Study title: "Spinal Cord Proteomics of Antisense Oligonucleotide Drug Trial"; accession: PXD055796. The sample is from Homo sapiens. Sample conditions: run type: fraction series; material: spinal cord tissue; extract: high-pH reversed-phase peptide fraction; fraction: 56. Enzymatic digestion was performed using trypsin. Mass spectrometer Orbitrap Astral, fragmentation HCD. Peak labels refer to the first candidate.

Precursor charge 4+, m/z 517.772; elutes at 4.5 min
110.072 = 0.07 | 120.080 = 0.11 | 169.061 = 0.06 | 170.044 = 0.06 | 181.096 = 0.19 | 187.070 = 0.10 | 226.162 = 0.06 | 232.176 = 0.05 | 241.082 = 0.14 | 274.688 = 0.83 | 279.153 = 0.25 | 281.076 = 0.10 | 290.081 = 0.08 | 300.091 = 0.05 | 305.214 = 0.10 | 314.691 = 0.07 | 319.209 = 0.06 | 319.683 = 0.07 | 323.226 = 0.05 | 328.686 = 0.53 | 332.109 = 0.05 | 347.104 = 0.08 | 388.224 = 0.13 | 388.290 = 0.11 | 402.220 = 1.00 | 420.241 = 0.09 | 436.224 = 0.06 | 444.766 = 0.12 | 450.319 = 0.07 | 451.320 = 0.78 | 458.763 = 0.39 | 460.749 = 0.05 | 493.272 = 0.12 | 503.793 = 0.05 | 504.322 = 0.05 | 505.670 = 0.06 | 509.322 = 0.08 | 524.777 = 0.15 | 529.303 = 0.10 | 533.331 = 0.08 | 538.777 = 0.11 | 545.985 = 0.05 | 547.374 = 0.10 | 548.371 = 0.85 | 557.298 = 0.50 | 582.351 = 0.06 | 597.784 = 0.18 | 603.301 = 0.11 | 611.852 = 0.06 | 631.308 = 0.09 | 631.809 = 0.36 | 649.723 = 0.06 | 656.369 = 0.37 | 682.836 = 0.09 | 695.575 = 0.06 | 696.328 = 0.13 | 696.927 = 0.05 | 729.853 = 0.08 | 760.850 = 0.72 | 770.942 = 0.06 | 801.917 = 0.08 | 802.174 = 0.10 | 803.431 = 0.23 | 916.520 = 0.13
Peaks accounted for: 451.320 [y(1)] | 226.162 [y(1) 2+] | 548.371 [y(2)] | 274.688 [y(2) 2+] | 420.241 [b(1)] | 557.298 [b(2)] | 279.153 [b(2) 2+] | 656.369 [b(3)] | 328.686 [b(3) 2+] | 803.431 [b(4)] | 402.220 [b(4) 2+] | 916.520 [b(5)] | 458.763 [b(5) 2+] | 538.777 [b(6) 2+] | 603.301 [b(7) 2+] | 631.809 [b(8) 2+] | 696.328 [b(9) 2+] | 760.850 [b(10) 2+] | 319.683 [b(3)-H2O 2+] | 529.303 [a(2)] | 169.061 [internal EG-H2O] | 187.070 [internal EG] | 290.081 [internal C(cam)E] | 110.072 [imm. H] | 120.080 [imm. F] | 305.214 [tag ion]
Sequence: (tmtpro)-DHVFLC(cam)EGEEPK(tmtpro)
Estimated probability: 0.99
Other possibilities: none in contention
Formula: C79[13C]14H144N18[15N]4O28S
Monoisotopic mass: 2067.0592 Da
Share of listed intensity explained: 72%
Cleavages seen: 11 of 11
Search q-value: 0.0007
Organism: Homo sapiens
Observed mass: 2067.059 Da
Residues the ladder does not order: none